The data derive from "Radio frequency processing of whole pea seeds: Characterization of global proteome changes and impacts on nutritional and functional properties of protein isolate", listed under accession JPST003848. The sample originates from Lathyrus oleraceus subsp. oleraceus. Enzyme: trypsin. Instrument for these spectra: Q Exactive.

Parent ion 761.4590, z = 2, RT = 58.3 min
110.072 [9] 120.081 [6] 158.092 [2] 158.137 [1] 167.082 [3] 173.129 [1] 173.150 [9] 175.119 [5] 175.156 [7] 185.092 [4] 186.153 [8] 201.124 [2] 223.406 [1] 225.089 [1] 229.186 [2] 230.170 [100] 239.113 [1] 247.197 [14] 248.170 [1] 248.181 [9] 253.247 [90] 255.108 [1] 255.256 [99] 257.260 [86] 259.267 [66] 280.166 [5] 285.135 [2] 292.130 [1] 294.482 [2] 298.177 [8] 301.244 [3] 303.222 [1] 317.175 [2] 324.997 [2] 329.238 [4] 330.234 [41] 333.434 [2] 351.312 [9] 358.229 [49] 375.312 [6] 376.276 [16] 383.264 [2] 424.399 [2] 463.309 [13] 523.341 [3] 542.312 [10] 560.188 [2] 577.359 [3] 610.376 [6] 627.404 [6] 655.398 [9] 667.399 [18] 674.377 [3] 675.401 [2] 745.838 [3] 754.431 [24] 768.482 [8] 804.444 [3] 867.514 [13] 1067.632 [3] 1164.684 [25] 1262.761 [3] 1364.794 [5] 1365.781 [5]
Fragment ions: 376.276 = y1 +K[TMT6plex], 463.309 = y2 +S, 610.376 = y3 +F, 667.399 = y4 +G, 754.431 = y5 +S, 867.514 = y6 +L, 1067.632 = y8 +SL, 1164.684 = y9 +P, 358.229 = b1 +[TMT6plex]-Q, 542.312 = b3 +PS, 655.398 = b4 +L, 768.482 = b5 +L, 330.234 = a1, 627.404 = a4, 280.166 = int. PSL-H2O, 292.130 = int. SGF, 298.177 = int. PSL, 120.081 = imm(F), 230.170 = intact tag
Possible identities:
#1 [TMT6plex]-QPSLLSGFSK[TMT6plex] - 0.99
Molecular formula: C64[13C]8H118N14[15N]2O19
Theoretical neutral mass: 1520.8968 Da
Precursor mass error: +4.3 ppm
Explained intensity: 42%
Backbone bonds with an ion: 9 of 9
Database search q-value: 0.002
Measured neutral mass: 1520.903 Da
Specificity: one end was not made by the enzyme